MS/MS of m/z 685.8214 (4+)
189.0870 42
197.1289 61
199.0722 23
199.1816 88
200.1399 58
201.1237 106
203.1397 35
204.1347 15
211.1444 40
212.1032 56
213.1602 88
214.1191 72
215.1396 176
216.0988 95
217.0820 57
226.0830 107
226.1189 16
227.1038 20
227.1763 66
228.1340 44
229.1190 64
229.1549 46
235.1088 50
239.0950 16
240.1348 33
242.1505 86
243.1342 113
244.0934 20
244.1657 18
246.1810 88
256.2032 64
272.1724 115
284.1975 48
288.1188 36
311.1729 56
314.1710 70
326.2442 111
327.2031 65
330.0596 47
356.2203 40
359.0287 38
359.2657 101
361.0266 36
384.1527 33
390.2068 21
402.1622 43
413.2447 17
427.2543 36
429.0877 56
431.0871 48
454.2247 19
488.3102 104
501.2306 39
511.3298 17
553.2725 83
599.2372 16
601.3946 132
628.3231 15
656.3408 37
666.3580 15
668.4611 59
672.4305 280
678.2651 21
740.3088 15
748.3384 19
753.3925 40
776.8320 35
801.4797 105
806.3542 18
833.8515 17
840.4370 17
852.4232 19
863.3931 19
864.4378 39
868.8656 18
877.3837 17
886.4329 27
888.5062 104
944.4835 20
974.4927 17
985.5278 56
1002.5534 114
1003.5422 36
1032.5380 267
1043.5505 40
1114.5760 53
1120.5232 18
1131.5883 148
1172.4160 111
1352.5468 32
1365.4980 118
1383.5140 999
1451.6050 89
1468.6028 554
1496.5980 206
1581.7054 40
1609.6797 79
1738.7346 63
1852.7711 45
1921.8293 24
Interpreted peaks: y2+ +VK = 246.1810, y3+ +L = 359.2657, y4+ +E = 488.3102, y5+ +L = 601.3946, y6+ +A = 672.4305, y7+ +E = 801.4797, y8+ +S = 888.5062, y9+ +N = 1002.5534, y10+ +E = 1131.5883, y21++ = 1120.5232, b3+ +DAT = 288.1188, b4+ +N = 402.1622, b5+ +V = 501.2306, b12+ = 1172.4160, b14+ +PN = 1383.5140, b15+ +I = 1496.5980, b16+ +L = 1609.6797, b17+ +E = 1738.7346, b18+ +N = 1852.7711, y2-NH3+ = 229.1549, y9-NH3+ = 985.5278, y10-NH3+ = 1114.5760, b4-H2O+ = 384.1527, b14-H2O+ = 1365.4980, a15+ = 1468.6028, internal SE-CO = 189.0870, internal SE-H2O = 199.0722, internal IL-CO = 199.1816, internal NI-CO = 200.1399, internal PN = 212.1032, internal LV = 213.1602, internal NV = 214.1191, internal LE-CO = 215.1396, internal TN = 216.0988, internal SE = 217.0820, internal EN-H2O = 226.0830, internal IL = 227.1763, internal NI = 228.1340, internal LE = 243.1342, internal EN = 244.0934, internal EAL = 314.1710, internal ILE = 356.2203, internal ALEL = 427.2543
Assignment: DATNVGDEGGFAPNILENSEALELVK and a calcium ion in place of two protons (+37.947 Da), position not fixed by the fragments 0.90
Organism: Mus musculus

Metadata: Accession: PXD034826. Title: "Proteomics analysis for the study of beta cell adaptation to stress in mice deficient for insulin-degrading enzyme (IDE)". The sample analysed here came from Mus musculus. Sample conditions: strain: NOD; material: pancreatic islets. Protease used: trypsin. MS used: timsTOF. Where isotope peaks gave a fragment's charge, it was converted to its singly charged m/z.